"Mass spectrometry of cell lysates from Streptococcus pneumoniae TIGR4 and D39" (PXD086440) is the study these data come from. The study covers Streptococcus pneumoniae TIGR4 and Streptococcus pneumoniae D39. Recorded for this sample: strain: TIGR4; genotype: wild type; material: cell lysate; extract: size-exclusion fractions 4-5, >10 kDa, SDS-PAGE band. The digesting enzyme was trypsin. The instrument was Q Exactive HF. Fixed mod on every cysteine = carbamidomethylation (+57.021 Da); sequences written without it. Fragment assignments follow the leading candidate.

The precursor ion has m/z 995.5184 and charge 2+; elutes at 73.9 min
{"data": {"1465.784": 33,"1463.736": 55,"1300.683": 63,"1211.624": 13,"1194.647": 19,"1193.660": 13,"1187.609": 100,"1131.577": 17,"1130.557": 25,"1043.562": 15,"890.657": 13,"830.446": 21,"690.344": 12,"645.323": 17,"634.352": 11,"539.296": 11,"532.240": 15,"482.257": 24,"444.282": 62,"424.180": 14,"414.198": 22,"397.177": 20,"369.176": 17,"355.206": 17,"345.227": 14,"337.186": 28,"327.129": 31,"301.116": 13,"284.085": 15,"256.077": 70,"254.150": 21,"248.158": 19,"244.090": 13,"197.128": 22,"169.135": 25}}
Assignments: y3 (345.23), y7 (830.45), y9 (1043.56), y11 (1187.61), y12 (1300.68), y13 (1463.74), b4 (414.20), b6 (690.34), b4-NH3 (397.18), int(GNE) (301.12)
ID: LGNELYLGSNVQEEVGLR, probability 90%
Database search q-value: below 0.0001
Protein: Glutamyl aminopeptidase PepA (pepA, A0A0H2ZP50)
Residues: 201-218
Species: Streptococcus pneumoniae
Measured neutral mass: 1989.022 Da